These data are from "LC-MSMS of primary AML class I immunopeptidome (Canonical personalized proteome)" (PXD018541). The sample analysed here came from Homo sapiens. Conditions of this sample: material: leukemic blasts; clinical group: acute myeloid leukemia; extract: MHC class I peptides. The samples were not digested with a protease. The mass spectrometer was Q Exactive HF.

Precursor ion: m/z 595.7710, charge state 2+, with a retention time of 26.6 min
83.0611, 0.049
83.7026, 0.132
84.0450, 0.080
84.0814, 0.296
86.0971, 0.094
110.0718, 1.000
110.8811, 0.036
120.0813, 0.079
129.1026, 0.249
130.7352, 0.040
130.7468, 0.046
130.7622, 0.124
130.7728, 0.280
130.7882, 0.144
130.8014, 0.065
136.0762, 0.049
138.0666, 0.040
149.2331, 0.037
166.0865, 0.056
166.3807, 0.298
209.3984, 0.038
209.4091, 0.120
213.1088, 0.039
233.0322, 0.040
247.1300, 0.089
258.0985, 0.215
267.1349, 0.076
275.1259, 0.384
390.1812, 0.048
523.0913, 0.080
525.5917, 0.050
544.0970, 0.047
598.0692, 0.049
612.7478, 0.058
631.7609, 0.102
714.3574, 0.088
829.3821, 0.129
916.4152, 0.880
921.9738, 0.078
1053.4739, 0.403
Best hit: HHSDRYQTF
Match probability: 0.99
Chemical formula: C52H71N17O16 | Precursor error: +0.8 ppm | Cleavages seen: 6 of 8 | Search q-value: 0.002 | Source protein: E3 ubiquitin-protein ligase RNF220 (RNF220, Q5VTB9) | Location: 296-304 | Taxon: Homo sapiens
Peak annotations:
m/z 84.0450: immonium Q-NH3
m/z 110.0718: immonium H
m/z 120.0813: immonium F
m/z 136.0762: immonium Y
m/z 166.0865: y1
m/z 247.1300: a2
m/z 267.1349: y2
m/z 275.1259: b2
m/z 714.3574: y5
m/z 829.3821: y6
m/z 916.4152: y7
m/z 1053.4739: y8